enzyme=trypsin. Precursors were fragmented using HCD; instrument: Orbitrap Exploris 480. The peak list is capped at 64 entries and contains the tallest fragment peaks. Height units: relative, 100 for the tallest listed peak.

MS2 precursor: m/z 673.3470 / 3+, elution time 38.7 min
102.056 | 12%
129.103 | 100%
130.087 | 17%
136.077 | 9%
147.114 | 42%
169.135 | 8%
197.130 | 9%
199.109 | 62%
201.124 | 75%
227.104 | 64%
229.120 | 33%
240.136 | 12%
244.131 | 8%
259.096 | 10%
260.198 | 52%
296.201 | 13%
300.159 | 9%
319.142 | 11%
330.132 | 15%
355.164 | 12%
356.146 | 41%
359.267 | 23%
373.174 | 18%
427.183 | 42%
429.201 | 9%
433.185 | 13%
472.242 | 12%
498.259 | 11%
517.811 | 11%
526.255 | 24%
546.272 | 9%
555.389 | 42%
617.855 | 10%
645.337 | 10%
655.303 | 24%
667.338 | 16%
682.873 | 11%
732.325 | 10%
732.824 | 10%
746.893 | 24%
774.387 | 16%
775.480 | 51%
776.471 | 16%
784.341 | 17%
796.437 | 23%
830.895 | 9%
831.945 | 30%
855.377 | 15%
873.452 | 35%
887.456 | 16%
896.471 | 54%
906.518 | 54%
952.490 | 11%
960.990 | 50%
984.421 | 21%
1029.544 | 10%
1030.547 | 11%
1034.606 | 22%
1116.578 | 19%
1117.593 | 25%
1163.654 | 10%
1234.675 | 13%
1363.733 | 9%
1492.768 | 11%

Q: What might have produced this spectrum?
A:
1) PEEAVEEAEKMGYPVVLK [0.99]

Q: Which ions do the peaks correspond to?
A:
102.056	E immonium
129.103	y1-H2O
130.087	y1-NH3
136.077	Y immonium
147.114	y1
169.135	int. PV-CO
197.130	int. PV
199.109	a2
201.124	int. VE-CO
227.104	b2
229.120	int. VE
259.096	int. EE
260.198	y2
296.201	int. PVV
300.159	int. EAV
330.132	int. EEA
356.146	b3
359.267	y3
427.183	b4
429.201	int. EEAV
498.259	a5
517.811	y9^2
526.255	b5
555.389	y5
617.855	y11^2
655.303	b6
667.338	p-H2O^3
732.325	b13^2
732.824	b13^2 isotope
746.893	y13^2
775.480	y7
784.341	b7
796.437	y14^2
831.945	y15^2
855.377	b8
887.456	y16-H2O^2
896.471	y16^2
906.518	y8
960.990	y17^2
984.421	b9
1034.606	y9
1163.654	y10
1363.733	y12
1492.768	y13

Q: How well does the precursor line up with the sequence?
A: Since the calculated m/z is 673.3432, the error works out to +5.6 ppm.